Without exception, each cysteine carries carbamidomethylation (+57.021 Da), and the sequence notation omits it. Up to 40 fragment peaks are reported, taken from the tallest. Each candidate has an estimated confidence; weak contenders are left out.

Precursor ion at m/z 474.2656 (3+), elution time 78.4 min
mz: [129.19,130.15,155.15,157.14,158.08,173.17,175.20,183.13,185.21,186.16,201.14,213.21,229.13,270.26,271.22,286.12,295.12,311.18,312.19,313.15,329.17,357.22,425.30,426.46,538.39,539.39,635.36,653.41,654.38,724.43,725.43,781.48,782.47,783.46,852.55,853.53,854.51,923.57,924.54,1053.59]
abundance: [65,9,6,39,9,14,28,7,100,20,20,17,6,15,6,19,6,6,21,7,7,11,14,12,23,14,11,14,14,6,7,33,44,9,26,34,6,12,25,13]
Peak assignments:
y1 175.20
y2 312.19
y3 425.30
y4 538.39
y5 653.41
y6 724.43
y7 781.48
y8 852.55
y9 923.57
b2 213.21
b3 270.26
y1-18 157.14
y2-17 295.12
y5-18 635.36
a2 185.21
Sequences that fit:
- VIGVEAAGADLLHR	99%
Modified residues: none
Molecular formula: C62H105N19O19
Theoretical neutral mass: 1419.7834 Da
Error: -5.9 ppm
Matched intensity: 48%
Cleavages seen: 11 of 13
Source protein: Threonine dehydratase (AB1Y20_008456, A0AB34IQD1)
Protein positions: 275-288
Observed mass: 1419.775 Da

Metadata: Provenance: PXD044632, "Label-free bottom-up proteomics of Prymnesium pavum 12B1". The sample material stems from Prymnesium parvum. Sample details: strain: 12B1; material: lyophilized cell pellet; extract: tryptic peptides (urea/SDS lysate). Peptides were generated by digestion with trypsin. Spectra from Orbitrap Fusion, fragmentation method HCD. Expect fragment mass errors of up to 0.5 m/z.